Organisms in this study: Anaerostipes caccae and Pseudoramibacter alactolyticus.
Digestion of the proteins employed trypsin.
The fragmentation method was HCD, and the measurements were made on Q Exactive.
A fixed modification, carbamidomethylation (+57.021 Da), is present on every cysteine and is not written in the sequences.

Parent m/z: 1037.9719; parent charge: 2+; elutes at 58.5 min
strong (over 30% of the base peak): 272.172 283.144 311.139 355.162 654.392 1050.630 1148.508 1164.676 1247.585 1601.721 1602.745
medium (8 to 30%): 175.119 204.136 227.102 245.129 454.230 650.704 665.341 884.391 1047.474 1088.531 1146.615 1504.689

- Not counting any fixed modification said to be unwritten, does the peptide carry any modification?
  Nope.

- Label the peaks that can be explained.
  175.119 -> y1, 884.391 -> y6, 1047.474 -> y7, 1148.508 -> y8, 1247.585 -> y9, 1504.689 -> y11, 1601.721 -> y12, 311.139 -> b2, 283.144 -> a2, 227.102 -> PE internal, 355.162 -> PEQ internal, 454.230 -> PEQV internal

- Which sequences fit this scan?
  YFYPEQVTYSWWSYR 0.99

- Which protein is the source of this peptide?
  Exodeoxyribonuclease III (xth, E6MJ26, Pseudoramibacter alactolyticus), residues 192 to 206.

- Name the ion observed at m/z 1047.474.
  The peak at m/z 1047.474 is the ion y7, which here means the last 7 residues (YSWWSYR), charge 1+.

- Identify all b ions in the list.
  b2.